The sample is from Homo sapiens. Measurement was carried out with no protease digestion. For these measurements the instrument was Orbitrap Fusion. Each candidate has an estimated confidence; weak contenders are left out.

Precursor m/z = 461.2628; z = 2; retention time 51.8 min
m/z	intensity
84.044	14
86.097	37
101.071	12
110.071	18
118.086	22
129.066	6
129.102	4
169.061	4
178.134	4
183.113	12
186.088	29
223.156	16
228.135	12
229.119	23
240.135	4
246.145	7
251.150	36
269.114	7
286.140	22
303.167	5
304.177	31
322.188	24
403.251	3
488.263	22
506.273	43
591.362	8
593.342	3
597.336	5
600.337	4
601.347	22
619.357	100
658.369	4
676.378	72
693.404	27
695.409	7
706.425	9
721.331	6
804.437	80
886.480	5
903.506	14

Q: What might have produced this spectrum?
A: HLSLPAGQV (confidence 0.99)

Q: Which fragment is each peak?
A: Q-NH3 immonium 84.044 | L/I immonium 86.097 | Q immonium 101.071 | H immonium 110.071 | y1 118.086 | internal AG 129.066 | internal GQ 186.088 | a2 223.156 | y2-H2O 228.135 | y2-NH3 229.119 | y2 246.145 | b2 251.150 | y3-NH3 286.140 | y3 303.167 | a6 591.362 | b6-H2O 601.347 | b6 619.357 | b7-H2O 658.369 | b7 676.378 | b8 804.437

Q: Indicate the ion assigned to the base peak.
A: The peak at m/z 619.357 is b6: the first 6 residues (HLSLPA), charge 1+.